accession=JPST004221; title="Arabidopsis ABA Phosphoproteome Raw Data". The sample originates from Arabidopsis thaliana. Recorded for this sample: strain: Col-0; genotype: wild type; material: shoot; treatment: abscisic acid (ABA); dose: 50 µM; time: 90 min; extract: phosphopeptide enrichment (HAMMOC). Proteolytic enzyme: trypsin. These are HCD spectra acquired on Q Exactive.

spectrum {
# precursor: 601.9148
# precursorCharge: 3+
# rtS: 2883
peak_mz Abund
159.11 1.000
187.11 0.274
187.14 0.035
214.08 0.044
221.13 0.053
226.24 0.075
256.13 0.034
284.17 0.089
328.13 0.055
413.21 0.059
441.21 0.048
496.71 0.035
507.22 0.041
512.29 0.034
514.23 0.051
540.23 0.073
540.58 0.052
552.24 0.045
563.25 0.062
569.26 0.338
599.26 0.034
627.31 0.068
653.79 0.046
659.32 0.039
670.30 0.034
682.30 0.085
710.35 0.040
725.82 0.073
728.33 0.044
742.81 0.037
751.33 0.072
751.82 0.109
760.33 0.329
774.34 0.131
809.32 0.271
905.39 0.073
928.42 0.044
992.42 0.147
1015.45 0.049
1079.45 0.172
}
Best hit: SVS(ph)SGNLSSMDM(ox)VEHK
Confidence in the match: 95%
Not ruled out: SVSS(ph)GNLSSMDM(ox)VEHK (prob. 5%)
Same sequence; the site is what is uncertain.
Modifications: phosphorylation on S3 and oxidation on M12 | Calculated mass: 1802.7216 Da | Order taken from the database: S1-V2, N6-L7, H15-K16
Matched peaks (first sequence):
159.11	a2
187.11	b2
256.13	b3-H3PO4
284.17	y2
413.21	y3
496.71	y8^2+
512.29	y4
514.23	b6-H3PO4
540.23	y9^2+
569.26	prec-H3PO4^3+
627.31	b7-H3PO4
653.79	y11^2+
659.32	y5
682.30	y12^2+
710.35	y6-CH4SO
725.82	y13^2+
760.33	y14-H3PO4^2+
774.34	y6
809.32	y14^2+
905.39	y7
928.42	y8-CH4SO
992.42	y8
1015.45	y9-CH4SO
1079.45	y9